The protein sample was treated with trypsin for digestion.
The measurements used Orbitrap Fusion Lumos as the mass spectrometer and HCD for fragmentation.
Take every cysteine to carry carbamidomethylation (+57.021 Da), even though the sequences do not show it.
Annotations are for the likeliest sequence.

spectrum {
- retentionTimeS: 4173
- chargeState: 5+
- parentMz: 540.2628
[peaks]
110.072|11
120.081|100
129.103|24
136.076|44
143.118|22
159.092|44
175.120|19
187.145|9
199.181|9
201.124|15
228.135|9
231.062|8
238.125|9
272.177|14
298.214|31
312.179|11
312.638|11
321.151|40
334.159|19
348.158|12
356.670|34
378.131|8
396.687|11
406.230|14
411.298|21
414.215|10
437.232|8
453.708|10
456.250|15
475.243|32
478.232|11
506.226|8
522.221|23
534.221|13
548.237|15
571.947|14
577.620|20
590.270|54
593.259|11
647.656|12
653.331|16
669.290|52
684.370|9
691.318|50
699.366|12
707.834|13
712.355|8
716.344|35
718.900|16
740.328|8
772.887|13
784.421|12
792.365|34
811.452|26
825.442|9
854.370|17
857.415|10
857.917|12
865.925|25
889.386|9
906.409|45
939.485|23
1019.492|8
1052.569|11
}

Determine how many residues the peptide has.
Number of residues: 22.

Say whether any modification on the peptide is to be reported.
No modifications to list.

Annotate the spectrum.
y1 +R: 175.120
y2 +H: 312.179
y3 +Y: 475.243
y3++: 238.125
y4 +D: 590.270
y5 +T: 691.318
y6 +T: 792.365
y6++: 396.687
y7 +N: 906.409
y7++: 453.708
y8 +L: 1019.492
y11++ +HQF: 716.344
y12++ +I: 772.887
y13++ +W: 865.925
y13+++: 577.620
y16+++ +GGI: 653.331
b4: 522.221
b5 +F: 669.290
b6 +A: 740.328
b8 +GG: 854.370
y7-NH3: 889.386
y11-NH3++: 707.834
y13-NH3++: 857.415
LN internal: 228.135
DD internal: 231.062
DDF internal: 378.131
GGIW internal: 414.215
WIH internal: 437.232
KDDF internal: 506.226
imm. H: 110.072
imm. F: 120.081
imm. Y: 136.076
imm. W: 159.092
y13-NH3++ isotope: 857.917

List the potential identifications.
YKDDFAGGIWIHQFLNTTDYHR (firm)